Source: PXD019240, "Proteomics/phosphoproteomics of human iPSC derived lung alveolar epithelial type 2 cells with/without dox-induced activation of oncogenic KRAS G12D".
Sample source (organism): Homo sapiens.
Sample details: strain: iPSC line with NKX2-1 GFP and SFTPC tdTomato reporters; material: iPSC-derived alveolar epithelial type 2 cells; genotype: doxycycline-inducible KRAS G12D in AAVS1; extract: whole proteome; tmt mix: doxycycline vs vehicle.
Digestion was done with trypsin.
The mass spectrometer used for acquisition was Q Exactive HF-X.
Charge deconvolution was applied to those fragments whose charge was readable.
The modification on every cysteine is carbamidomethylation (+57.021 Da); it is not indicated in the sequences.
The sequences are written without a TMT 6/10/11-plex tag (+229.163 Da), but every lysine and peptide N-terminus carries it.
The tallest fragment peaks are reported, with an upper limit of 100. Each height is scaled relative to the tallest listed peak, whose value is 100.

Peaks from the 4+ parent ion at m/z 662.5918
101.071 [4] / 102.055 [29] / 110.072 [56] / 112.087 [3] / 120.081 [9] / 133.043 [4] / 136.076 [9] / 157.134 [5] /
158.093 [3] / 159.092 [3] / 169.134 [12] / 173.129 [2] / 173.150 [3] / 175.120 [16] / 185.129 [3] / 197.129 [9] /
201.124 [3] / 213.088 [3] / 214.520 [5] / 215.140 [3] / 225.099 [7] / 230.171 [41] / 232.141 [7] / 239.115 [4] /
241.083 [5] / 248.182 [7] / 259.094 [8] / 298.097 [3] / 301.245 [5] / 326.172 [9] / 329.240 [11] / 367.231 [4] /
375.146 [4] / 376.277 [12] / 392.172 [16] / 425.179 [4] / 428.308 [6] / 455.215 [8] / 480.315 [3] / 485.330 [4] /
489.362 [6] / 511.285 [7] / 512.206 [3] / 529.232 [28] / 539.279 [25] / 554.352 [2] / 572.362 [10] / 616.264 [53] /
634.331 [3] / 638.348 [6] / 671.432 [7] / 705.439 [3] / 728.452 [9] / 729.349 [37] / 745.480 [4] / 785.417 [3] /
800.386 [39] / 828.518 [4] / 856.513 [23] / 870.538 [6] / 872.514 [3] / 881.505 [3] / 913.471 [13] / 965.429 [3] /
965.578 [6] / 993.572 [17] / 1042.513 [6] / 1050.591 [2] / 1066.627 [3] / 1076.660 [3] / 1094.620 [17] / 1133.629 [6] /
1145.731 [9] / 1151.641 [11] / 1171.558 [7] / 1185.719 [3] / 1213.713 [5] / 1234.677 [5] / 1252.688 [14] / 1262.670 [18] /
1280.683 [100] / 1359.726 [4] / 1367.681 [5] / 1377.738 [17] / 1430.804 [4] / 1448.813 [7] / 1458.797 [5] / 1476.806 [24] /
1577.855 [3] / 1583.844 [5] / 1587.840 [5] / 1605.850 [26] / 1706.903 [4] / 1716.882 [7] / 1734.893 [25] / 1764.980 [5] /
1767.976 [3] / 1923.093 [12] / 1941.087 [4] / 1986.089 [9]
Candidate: VVGSVGQHTGEPVEELALSHCGR
How sure: almost certain
Other possibilities: none close
Chemical formula: C109[13C]4H184N33[15N]O37S | Calculated monoisotopic mass: 2646.3387 Da | Mass error: -0.2 ppm | Cleavages seen: 22 of 22 | Source protein: WD repeat-containing protein 55 (WDR55, Q9H6Y2) | Protein's organism: Homo sapiens
Fragment annotation: Q immonium at 101.071; E immonium at 102.055; H immonium at 110.072; R-NH3 immonium at 112.087; C(cam) immonium at 133.043; internal LA-CO at 157.134; y1-NH3 at 158.093; internal PV-CO at 169.134; internal LS-CO at 173.129; y1 at 175.120; internal LA at 185.129; internal PV at 197.129; internal LS at 201.124; internal SH at 225.099; whole tag at 230.171; y2 at 232.141; internal HT at 239.115; internal EE-H2O at 241.083; internal EE at 259.094; internal HC at 298.097; a1 at 301.245; internal EPV at 326.172; b1 at 329.240; y3-NH3 at 375.146; y3 at 392.172; internal HTGE at 425.179; b2 at 428.308; internal EPVE at 455.215; b3 at 485.330; y4-NH3 at 512.206; y4 at 529.232; b4-H2O at 554.352; b4 at 572.362; y5 at 616.264; b5 at 671.432; b6 at 728.452; y6 at 729.349; y7 at 800.386; a7 at 828.518; b7 at 856.513; y8 at 913.471; a8 at 965.578; b8 at 993.572; y9 at 1042.513; a9 at 1066.627; b9 at 1094.620; b10-H2O at 1133.629; b10 at 1151.641; y10 at 1171.558; a11 at 1252.688; b11-H2O at 1262.670; b11 at 1280.683; b12-H2O at 1359.726; y12 at 1367.681; b12 at 1377.738; a13 at 1448.813; b13-H2O at 1458.797; b13 at 1476.806; a14 at 1577.855; b14-H2O at 1587.840; b14 at 1605.850; a15 at 1706.903; b15-H2O at 1716.882; b15 at 1734.893